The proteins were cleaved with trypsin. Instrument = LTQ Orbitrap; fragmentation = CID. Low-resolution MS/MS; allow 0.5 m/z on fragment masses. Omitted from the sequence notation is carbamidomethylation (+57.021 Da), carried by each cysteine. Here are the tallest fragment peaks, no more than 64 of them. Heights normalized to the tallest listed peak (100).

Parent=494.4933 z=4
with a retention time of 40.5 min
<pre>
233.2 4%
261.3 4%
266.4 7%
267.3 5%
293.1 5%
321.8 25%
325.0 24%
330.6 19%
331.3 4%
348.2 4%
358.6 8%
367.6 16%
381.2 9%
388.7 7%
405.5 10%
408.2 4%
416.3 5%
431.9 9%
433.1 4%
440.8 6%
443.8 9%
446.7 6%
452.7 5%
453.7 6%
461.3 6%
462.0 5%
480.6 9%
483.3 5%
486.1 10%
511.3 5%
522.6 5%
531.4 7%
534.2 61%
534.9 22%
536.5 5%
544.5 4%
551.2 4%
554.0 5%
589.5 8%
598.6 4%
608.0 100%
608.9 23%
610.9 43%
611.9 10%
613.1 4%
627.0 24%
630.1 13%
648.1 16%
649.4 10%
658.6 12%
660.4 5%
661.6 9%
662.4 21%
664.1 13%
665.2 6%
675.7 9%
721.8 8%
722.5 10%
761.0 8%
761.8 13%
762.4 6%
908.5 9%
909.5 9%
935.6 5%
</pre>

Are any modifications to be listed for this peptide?
No modifications to list.

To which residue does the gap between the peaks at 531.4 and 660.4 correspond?
The separation is 129.0, consistent with glutamate (E) at residue mass 129.0.

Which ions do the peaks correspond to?
b6 2+ at 325.0; b4 at 405.5; y3 at 416.3; y4 at 531.4; y8 2+ at 534.2; b9 2+ at 536.5; y9 2+ at 608.0; y15 3+ at 627.0; b11 2+ at 658.6; y5 at 660.4; b8 at 908.5

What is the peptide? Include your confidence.
1. PLHGQDLFYEDEDLRK [0.99]